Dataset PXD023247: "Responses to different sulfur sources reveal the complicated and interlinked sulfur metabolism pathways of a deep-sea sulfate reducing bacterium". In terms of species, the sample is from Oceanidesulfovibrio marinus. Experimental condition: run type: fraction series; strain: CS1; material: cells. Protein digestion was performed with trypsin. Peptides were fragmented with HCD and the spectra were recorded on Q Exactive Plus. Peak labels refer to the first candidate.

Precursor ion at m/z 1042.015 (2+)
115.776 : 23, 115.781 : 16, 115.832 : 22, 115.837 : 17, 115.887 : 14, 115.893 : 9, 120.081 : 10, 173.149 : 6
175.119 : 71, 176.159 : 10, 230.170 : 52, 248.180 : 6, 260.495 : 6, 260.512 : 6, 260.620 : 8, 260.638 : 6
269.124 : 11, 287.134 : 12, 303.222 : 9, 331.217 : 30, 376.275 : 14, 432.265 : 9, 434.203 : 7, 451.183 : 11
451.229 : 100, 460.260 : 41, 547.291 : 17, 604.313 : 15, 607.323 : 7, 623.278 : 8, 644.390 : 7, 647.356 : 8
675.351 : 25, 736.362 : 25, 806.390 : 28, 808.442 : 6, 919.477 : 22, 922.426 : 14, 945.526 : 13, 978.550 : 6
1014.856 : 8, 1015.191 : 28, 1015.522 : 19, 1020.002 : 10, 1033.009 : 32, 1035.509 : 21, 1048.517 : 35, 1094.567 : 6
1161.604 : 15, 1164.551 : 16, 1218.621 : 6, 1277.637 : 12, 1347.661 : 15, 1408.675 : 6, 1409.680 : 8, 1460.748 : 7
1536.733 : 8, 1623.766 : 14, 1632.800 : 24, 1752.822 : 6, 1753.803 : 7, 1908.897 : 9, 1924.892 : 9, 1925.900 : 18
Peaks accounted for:
175.119	y1
451.229	y3
623.278	y5
736.362	y6
922.426	y8
1035.509	y9
1164.551	y10
1277.637	y11
1408.675	y12
1536.733	y14
1623.766	y15
1752.822	y16
331.217	b1
460.260	b2
547.291	b3
604.313	b4
675.351	b5
806.390	b6
919.477	b7
1048.517	b8
1161.604	b9
1218.621	b10
1347.661	b11
1460.748	b12
1632.800	b14
1908.897	b16
287.134	y2-NH3
434.203	y3-NH3
303.222	a1
432.265	a2
647.356	a5
1033.009	precursor-H2O++
120.081	immonium F
230.170	whole tag
1409.680	y12 isotope
Peptide call: (tmt)-TESGAMIELGELGDFER (prob. 99%)
PTMs: a TMT 6/10/11-plex tag on the N-terminus; Chemical formula: C86[13C]4H144N21[15N]O32S; Monoisotopic mass: 2082.0142 Da; Matched intensity: 69%; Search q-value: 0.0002; Measured neutral mass: 2082.015 Da; Order taken from the database: G13-D14, F15-E16